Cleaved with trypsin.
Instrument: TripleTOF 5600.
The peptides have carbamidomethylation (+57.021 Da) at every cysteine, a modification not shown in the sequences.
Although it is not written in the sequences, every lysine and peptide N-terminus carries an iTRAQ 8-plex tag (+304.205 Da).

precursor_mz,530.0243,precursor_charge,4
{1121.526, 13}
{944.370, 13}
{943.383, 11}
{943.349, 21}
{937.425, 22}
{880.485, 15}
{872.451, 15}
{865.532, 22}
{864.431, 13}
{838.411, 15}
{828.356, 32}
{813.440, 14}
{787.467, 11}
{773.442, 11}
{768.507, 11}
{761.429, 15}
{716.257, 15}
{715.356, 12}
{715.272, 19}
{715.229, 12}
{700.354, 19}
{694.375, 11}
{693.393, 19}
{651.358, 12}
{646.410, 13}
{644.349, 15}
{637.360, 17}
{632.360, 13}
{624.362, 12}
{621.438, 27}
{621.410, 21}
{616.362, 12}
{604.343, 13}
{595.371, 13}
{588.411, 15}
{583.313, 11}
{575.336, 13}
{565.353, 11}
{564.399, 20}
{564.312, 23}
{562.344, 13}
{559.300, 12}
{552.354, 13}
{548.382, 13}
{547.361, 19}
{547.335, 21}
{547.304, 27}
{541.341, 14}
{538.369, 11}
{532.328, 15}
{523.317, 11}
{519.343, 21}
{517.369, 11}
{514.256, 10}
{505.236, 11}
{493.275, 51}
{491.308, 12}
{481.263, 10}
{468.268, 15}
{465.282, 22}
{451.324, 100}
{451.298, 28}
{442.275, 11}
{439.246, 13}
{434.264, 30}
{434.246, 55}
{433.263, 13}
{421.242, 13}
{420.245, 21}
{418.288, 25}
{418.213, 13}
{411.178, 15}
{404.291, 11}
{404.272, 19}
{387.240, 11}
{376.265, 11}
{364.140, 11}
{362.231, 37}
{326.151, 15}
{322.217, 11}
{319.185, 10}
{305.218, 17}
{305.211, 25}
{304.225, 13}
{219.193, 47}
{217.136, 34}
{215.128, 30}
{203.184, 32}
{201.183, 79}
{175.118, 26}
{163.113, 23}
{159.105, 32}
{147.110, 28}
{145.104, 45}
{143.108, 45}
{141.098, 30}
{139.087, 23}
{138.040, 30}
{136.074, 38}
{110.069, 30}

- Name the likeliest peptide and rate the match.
  GMAEEDPSMPFGLK (firm)

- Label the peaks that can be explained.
  - whole tag, 305.211
- b1, 362.231
- y5^2, 433.263
- y1, 451.324
- a2, 465.282
- b2, 493.275
- y2-17, 547.361
- b3, 564.312
- y2, 564.399
- y3, 621.410
- y4, 768.507
- y5, 865.532
- b6, 937.425
- b8, 1121.526

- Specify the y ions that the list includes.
  y1, y2, y3, y4 and y5.

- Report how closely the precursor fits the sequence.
  Against the calculated m/z of 530.0271, the error is -5.3 ppm.